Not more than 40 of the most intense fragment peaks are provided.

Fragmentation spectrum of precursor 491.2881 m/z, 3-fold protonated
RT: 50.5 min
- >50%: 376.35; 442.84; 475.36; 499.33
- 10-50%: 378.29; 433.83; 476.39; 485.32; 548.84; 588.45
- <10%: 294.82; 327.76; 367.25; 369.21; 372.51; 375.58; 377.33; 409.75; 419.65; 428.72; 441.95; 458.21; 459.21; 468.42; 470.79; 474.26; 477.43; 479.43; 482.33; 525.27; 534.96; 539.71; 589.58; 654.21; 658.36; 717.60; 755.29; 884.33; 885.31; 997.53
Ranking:
1. [TMT6plex]-HTGETELVK[TMT6plex]	99%
Mods: a TMT 6/10/11-plex tag on the N-terminus and a TMT 6/10/11-plex tag on K9
Elemental formula: C59[13C]8H112N14[15N]2O20
Protein match: Vacuolar protein sorting-associated protein 16 (PAPYR_4379, A0ABQ8UMW3)
Location: 687-695
Residues whose order the peaks leave open: none
Assignments: b6²⁺ 442.84 | y2 475.36 | y1 376.35 | b7²⁺ 499.33 | b8²⁺ 548.84 | b6-H2O²⁺ 433.83 | p-H2O³⁺ 485.32 | y3 588.45 | b5²⁺ 378.29 | y2 iso1 476.39 | b4 654.21 | y1 iso1 377.33 | b6 884.33 | b4²⁺ 327.76 | y5²⁺ 409.75 | y4 717.60 | y3²⁺ 294.82 | b1 367.25 | y6²⁺ 474.26 | y3 iso1 589.58 | b5 755.29 | b2 468.42 | b3 525.27 | b6 iso1 885.31 | b7 997.53

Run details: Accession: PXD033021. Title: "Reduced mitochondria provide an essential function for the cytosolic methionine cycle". The sample material stems from Paratrimastix pyriformis. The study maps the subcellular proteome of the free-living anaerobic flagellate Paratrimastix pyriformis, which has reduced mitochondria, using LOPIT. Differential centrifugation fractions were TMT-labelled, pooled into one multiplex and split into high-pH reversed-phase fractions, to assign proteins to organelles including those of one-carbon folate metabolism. The sample was digested using trypsin. Which instrument and fragmentation? Orbitrap Fusion and CID. Fragment m/z values are accurate only to about 0.5.